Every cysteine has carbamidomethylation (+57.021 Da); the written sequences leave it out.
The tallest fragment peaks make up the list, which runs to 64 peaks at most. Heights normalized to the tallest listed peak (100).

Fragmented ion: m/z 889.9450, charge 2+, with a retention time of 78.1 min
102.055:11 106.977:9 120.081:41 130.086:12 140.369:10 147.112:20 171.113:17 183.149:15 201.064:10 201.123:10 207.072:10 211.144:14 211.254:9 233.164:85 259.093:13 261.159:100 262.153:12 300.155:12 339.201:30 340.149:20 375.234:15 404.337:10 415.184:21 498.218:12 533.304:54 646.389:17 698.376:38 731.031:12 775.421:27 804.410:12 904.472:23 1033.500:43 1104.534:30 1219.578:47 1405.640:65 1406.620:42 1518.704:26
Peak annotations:
ion	m/z
imm. E	102.055
imm. F	120.081
internal LG	171.113
internal LS	201.123
a2	233.164
internal EE	259.093
b2	261.159
y2	262.153
internal LGE	300.155
y3	375.234
internal LGED	415.184
y5	533.304
y6	646.389
y7	775.421
y8	904.472
y9	1033.500
y10	1104.534
y11	1219.578
y13	1405.640
y14	1518.704
Call: IFLGEDAEEEIGTLSR
Probability correct: 0.99
Next best: -
Elemental formula: C77H123N19O29; Calculated mass: 1777.8734 Da; Mass error: +1.1 ppm; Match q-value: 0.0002; Protein match: Retinoblastoma-like protein 2 (RBL2, Q08999); Location: 352-367; Taxon: Homo sapiens; Order taken from the database: I1-F2, G4-E5, G12-T13, S15-R16

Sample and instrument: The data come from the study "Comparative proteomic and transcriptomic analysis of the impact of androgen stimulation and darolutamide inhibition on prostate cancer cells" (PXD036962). Taxon: Homo sapiens. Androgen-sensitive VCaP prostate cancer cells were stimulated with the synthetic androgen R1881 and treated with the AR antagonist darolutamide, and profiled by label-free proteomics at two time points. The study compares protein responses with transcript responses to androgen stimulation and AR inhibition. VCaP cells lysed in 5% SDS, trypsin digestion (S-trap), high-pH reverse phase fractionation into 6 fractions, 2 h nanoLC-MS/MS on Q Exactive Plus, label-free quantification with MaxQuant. Sample details: strain: VCaP; material: prostate cancer cell line. The proteins had been digested by trypsin. Fragmentation was carried out by HCD, with Q Exactive Plus as the instrument.